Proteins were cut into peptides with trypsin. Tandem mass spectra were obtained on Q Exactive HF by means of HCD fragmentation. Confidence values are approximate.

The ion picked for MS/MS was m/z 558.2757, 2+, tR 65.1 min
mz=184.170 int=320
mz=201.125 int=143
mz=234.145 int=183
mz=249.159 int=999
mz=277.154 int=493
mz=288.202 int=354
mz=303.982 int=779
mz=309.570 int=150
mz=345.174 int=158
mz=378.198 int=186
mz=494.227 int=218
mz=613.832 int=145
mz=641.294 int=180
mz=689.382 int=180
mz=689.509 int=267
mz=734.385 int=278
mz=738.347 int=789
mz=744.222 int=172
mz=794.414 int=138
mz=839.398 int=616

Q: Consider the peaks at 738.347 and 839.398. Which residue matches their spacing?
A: The gap is 101.051, which matches threonine (T), residue mass 101.048.

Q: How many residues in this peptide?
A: 9 residues.

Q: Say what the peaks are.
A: 234.145 [y2 +SK]; 494.227 [y4 +ME]; 641.294 [y5 +F]; 738.347 [y6 +P]; 839.398 [y7 +T]; 277.154 [b2 +YL]; 378.198 [b3 +T]; 345.174 [y3-H2O]; 249.159 [a2]

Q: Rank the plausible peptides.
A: YLTPFMESK (prob. 0.99)

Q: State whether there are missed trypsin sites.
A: None.

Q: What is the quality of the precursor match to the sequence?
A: Calculation gives m/z 558.2757, hence an error of 0.0 ppm.